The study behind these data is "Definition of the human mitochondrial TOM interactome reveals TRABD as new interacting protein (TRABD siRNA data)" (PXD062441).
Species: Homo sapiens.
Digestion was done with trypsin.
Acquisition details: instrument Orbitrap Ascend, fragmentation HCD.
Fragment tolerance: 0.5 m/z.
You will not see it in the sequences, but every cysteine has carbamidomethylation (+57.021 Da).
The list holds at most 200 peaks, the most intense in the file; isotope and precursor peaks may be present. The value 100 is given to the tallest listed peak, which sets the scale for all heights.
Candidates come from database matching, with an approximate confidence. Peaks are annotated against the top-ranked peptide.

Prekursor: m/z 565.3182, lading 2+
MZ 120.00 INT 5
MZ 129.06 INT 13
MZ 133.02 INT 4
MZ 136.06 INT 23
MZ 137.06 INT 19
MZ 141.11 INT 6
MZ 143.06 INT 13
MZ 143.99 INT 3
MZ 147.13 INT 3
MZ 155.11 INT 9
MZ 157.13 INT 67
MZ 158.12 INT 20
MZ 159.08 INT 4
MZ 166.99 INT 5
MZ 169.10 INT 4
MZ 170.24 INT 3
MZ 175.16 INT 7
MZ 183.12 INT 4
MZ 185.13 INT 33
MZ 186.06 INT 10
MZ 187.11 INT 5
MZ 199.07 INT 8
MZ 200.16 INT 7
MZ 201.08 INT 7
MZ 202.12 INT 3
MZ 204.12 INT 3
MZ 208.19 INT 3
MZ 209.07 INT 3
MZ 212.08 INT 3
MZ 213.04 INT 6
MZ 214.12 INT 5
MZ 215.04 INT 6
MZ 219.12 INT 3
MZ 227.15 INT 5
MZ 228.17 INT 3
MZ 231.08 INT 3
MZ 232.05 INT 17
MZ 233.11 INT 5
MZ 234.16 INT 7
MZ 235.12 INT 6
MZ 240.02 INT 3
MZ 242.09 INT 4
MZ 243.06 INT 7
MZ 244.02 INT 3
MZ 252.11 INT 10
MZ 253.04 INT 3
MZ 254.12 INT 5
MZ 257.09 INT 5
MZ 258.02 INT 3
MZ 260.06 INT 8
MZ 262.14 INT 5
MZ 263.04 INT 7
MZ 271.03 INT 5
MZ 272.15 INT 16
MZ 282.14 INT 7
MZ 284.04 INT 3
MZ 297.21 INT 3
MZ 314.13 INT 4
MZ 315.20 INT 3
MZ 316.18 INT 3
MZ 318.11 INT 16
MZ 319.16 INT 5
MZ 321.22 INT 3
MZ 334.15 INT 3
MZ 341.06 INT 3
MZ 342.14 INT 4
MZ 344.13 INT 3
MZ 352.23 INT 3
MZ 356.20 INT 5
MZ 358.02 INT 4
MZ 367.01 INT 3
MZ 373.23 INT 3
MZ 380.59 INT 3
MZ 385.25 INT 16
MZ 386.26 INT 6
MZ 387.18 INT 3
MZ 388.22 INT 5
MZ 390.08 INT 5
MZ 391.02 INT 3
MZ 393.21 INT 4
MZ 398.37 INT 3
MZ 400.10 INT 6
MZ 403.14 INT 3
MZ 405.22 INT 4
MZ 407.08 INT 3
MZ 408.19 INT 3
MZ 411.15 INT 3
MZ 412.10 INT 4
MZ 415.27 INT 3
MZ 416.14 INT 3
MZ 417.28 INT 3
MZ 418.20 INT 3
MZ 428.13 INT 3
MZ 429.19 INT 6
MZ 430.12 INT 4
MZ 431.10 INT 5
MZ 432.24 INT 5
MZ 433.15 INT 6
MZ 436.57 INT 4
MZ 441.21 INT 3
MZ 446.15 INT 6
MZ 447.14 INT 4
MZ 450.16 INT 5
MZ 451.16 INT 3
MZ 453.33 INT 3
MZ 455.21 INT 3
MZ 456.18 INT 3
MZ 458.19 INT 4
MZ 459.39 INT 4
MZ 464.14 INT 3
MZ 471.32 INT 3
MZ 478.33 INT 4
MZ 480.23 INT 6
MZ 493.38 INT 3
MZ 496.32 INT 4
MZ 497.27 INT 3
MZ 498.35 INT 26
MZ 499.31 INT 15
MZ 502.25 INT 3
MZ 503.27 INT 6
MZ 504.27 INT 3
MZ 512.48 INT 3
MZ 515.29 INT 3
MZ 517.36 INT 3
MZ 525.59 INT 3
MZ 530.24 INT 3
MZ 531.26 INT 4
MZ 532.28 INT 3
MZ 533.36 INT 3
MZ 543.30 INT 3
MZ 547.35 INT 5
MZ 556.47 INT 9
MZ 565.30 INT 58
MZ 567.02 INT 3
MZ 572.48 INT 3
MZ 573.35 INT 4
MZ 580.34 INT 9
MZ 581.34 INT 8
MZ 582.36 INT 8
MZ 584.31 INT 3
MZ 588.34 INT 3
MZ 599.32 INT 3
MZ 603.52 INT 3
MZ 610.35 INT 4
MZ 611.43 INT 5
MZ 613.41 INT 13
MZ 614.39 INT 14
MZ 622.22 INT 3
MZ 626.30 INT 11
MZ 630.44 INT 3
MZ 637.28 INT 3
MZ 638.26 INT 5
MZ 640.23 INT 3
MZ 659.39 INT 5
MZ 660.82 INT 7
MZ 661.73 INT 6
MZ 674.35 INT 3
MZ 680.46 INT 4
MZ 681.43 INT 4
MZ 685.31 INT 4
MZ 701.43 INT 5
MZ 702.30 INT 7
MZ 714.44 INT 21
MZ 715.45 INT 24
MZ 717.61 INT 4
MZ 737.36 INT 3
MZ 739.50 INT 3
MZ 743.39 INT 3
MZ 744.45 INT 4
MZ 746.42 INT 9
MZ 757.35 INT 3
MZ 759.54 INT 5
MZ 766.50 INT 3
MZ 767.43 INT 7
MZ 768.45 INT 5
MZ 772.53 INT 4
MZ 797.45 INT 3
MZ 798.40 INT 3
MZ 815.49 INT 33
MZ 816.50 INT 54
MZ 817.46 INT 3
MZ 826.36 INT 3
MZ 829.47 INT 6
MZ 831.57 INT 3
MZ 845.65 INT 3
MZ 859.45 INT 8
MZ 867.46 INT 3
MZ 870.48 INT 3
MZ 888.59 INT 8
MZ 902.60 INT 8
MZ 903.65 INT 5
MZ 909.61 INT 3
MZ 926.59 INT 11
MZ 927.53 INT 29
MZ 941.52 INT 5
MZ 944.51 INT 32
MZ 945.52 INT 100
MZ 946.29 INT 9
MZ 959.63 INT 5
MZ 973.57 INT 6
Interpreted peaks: 143.06 b2, 185.13 y1, 254.12 b3-H2O, 272.15 b3, 385.25 b4, 386.26 b4 isotope, 556.47 p-H2O++, 680.46 b6, 816.50 b7, 817.46 b7 isotope, 927.53 b8-H2O, 945.52 b8
Ranked matches:
1) AAELER(+10.01)K(+8.01)ER(+10.01) - 98%
Formula: C27[13C]18H80N6[15N]10O16
Monoisotopic mass: 1128.6246 Da
Cleavages seen: 6 of 8
Measured neutral mass: 1128.622 Da
Residues whose order the peaks leave open: E5-R6